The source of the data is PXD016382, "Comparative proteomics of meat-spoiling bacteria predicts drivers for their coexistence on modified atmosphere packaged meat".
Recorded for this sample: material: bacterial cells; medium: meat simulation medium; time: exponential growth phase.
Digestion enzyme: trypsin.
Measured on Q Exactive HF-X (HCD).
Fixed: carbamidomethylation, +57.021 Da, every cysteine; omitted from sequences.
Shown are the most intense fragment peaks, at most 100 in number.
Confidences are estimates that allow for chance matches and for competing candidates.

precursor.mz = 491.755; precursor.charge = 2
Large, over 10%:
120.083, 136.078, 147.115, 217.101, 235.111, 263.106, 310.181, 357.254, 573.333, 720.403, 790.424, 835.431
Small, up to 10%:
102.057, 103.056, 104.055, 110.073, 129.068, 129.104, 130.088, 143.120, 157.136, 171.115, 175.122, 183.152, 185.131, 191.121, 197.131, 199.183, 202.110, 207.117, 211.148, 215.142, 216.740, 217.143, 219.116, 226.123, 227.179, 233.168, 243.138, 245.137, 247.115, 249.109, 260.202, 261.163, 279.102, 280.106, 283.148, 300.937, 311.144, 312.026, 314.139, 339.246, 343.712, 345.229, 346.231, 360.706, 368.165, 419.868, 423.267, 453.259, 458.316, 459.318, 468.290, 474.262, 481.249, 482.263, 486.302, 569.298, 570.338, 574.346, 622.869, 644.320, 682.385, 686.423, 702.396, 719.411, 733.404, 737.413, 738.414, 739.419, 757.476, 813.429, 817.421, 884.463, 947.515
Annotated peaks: y1 at 147.115 | y2 at 260.202 | y3 at 357.254 | y4 at 486.302 | y5 at 573.333 | y6 at 720.403 | y6(2+) at 360.706 | y7 at 835.431 | b2 at 263.106 | y1-18 at 129.104 | y1-17 at 130.088 | y3-18 at 339.246 | y4-18 at 468.290 | y6-18 at 702.396 | y7-18 at 817.421 | a2 at 235.111 | internal-PI-28 at 183.152 | internal-PI at 211.148 | internal-SEP at 314.139 | immonium E at 102.057 | immonium F at 120.083
Suggested sequence: FDFSEPIK 99%
Monoisotopic mass: 981.4807 Da; Explained intensity: 50%; Bond coverage: 7 of 7; Measured neutral mass: 981.495 Da